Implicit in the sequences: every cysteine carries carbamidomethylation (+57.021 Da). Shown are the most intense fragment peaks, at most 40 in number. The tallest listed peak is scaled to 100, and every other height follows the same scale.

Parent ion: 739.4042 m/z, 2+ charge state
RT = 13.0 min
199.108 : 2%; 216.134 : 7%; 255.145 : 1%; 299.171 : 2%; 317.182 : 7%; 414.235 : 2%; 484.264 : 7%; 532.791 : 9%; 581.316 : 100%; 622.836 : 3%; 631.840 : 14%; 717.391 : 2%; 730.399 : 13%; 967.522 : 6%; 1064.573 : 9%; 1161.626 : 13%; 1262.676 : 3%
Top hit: SKTPPPPPQTAQTK, 0.90
Molecular formula: C65H108N18O21; Precursor mass error: +0.1 ppm; Explained intensity: 98%; Order not shown by the fragments: S1-K2, P6-K14
Ions assigned:
- y9, 967.522
- y9²⁺, 484.264
- y10, 1064.573
- y10²⁺, 532.791
- y11, 1161.626
- y11²⁺, 581.316
- y12, 1262.676
- y12²⁺, 631.840
- b2, 216.134
- b3, 317.182
- b4, 414.235
- y12-H2O²⁺, 622.836
- b2-NH3, 199.108
- b3-H2O, 299.171
- p-H2O²⁺, 730.399

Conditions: Sample conditions: run type: standard. Method used for fragmentation: HCD. These are synthetic peptides, not a digest.